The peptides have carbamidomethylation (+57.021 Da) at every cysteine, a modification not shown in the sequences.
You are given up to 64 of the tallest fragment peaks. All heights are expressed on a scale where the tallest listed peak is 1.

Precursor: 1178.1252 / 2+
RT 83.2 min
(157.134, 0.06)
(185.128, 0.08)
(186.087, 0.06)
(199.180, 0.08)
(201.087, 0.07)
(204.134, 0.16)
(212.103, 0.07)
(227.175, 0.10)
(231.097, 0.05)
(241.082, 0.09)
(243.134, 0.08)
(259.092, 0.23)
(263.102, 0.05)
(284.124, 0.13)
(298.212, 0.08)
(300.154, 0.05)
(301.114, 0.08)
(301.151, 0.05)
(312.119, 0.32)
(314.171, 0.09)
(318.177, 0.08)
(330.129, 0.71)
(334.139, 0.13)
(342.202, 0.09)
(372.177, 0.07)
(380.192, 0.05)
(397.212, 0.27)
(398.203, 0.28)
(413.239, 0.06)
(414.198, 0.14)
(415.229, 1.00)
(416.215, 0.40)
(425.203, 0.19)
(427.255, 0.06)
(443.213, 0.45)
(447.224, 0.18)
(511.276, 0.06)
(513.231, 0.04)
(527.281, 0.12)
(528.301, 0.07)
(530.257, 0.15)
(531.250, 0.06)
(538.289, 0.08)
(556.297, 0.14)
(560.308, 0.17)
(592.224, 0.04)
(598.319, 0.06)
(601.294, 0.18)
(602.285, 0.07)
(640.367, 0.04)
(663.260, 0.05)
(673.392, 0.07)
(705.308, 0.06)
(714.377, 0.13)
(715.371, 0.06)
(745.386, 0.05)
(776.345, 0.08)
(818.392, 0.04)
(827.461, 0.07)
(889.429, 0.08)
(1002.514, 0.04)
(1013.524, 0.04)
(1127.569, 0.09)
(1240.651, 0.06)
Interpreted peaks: y2 +GK 204.134; y3 +N 318.177; y4 +P 415.229; y5 +D 530.257; y6 +A 601.294; y7 +I 714.377; y8 +I 827.461; y10 +AD 1013.524; y11 +N 1127.569; y12 +L 1240.651; b2 +EE 259.092; b3 +A 330.129; b4 +I 443.213; b5 +I 556.297; b9 1002.514; y3-NH3 301.151; y4-NH3 398.203; y5-NH3 513.231; b2-H2O 241.082; b3-H2O 312.119; b4-H2O 425.203; b5-H2O 538.289; a2 231.097; a5 528.301; internal AI-CO 157.134; internal AI 185.128; internal NA 186.087; internal II-CO 199.180; internal EA 201.087; internal PN 212.103; internal II 227.175; internal DF 263.102; internal ADP 284.124; internal AII 298.212; internal ADI 300.154; internal NAD 301.114; internal EAI 314.171; internal DFA 334.139; internal IID 342.202; internal ADII 413.239; internal LNAD 414.198; internal EAII 427.255; internal IDFA 447.224
Candidate: EEAIIIDFALLNADIIADPNGK, 99%
Chemical formula: C106H171N25O35
Bond coverage: 15 of 21
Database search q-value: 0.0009
Protein match: Flagellar filament outer layer protein (flaA, Q73M00)
Residues: 22-43
Specificity: one end was not made by the enzyme
Stretches of unproven order: I6-A9, A13-D14, G21-K22

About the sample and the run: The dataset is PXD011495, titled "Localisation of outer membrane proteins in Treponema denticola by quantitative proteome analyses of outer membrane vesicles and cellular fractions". The sample comes from Treponema denticola ATCC 35405. Sample conditions: strain: ATCC 35405. The protein sample was treated with trypsin for digestion. Acquisition was done on Q Exactive.